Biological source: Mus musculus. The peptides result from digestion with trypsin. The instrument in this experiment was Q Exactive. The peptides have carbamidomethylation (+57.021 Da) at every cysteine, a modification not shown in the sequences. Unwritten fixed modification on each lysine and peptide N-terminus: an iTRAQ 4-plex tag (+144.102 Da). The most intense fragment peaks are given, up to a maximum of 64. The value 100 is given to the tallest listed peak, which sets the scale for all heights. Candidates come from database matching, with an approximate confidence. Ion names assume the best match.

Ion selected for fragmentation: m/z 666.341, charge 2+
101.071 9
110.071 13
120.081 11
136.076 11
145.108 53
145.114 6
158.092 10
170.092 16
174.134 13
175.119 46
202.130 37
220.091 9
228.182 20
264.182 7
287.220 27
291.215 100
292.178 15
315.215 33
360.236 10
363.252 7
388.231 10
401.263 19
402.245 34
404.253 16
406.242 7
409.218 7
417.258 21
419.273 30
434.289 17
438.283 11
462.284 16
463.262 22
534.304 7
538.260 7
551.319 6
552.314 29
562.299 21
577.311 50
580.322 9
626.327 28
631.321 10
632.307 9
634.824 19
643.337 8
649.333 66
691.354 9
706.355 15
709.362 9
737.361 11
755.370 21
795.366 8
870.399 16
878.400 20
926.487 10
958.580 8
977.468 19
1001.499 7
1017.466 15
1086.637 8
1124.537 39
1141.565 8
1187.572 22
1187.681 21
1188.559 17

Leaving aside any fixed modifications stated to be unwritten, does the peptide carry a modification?
Yes. Modification list: formylation on S8.

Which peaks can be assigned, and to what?
y(1)+ +K at 291.215, y(2)+ +S[+27.9949] at 406.242, y(3)+ +G at 463.262, y(4)+ +Y at 626.327, y(5)+ +E at 755.370, y(6)+ +D at 870.399, y(7)+ +F at 1017.466, b(1)+ +G at 202.130, b(2)+ +L at 315.215, b(3)+ +F at 462.284, b(4)+ +D at 577.311, b(5)+ +E at 706.355, y(2)-H2O+ at 388.231, y(5)-H2O+ at 737.361, a(1)+ at 174.134, a(2)+ at 287.220, a(3)+ at 434.289, imm(F) at 120.081, imm(Y) at 136.076, cleaved tag at 145.108

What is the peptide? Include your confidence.
1) GLFDEYGS[+27.9949]K	0.90

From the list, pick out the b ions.
b1, b2, b3, b4 and b5.